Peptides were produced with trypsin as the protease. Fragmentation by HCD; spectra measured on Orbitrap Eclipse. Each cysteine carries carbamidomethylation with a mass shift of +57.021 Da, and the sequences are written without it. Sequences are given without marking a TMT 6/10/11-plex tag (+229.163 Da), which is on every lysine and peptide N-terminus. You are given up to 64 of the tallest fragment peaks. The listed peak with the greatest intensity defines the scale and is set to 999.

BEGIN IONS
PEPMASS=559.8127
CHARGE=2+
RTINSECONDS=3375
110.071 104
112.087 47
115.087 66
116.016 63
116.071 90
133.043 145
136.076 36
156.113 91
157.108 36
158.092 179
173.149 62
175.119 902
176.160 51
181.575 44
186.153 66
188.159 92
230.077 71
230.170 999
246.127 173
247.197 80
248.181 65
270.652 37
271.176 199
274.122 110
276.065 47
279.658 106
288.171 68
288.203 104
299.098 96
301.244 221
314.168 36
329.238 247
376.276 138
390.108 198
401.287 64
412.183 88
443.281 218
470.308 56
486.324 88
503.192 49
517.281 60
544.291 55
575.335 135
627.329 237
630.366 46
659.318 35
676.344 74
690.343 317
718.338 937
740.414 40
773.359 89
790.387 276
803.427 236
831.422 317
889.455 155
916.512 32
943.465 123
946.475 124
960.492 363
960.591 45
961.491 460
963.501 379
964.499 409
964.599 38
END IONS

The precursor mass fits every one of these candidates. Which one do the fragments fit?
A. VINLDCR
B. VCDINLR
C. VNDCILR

Candidate C, VNDCILR.

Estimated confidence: 98%
Interpreted peaks:
Imm-R-17	112.087
Imm-C(cam)	133.043
y1-18	157.108
y1-17	158.092
y1	175.119
whole tag	230.170
y2-17	271.176
y2	288.203
a1	301.244
b1	329.238
int(NDC)	390.108
y3	401.287
b2	443.281
int(NDCI)	503.192
y4-17	544.291
y5-17	659.318
y5	676.344
a4	690.343
b4	718.338
y6-17	773.359
y6	790.387
a5	803.427
b5	831.422